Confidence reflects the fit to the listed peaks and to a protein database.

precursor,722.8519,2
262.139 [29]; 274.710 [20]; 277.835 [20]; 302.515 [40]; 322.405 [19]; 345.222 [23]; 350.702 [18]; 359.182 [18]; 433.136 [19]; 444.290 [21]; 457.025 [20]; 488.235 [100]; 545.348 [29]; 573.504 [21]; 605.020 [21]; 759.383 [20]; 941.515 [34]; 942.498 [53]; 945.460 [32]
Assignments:
| m/z | ion |
|---|---|
| 262.139 | y2 +DK |
| 488.235 | y4 +PE |
| 759.383 | y7 +TAV |
| 945.460 | y8 +W |
Best candidate: TPDSVWTAVPEDK
Certainty: high
PTMs: none; Formula: C64H97N15O23; Calculated monoisotopic mass: 1443.6882 Da; Precursor mass error: +0.7 ppm; Explained intensity: 33%; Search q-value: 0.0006; From protein: Semaphorin-6D (SEMA6D, Q8NFY4); Taxon: Homo sapiens; Observed mass: 1443.689 Da; Stretches of unproven order: T1-V5, T7-V9, P10-E11, D12-K13

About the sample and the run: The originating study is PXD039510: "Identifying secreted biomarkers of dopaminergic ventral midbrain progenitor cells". Sample species: Homo sapiens. Day 17 low-protein (0.2% N2) culture supernatant: urea denaturation, DTT/IAA, ethanol precipitation, trypsin digestion, iRT peptides; vesicles enriched by ultracentrifugation. Label-free DDA/DIA on Q Exactive HF-X. Recorded for this sample: method: label-free LC-MS/MS, Q Exactive HF-X. The peptides result from digestion with trypsin. The experiment used HCD for fragmentation.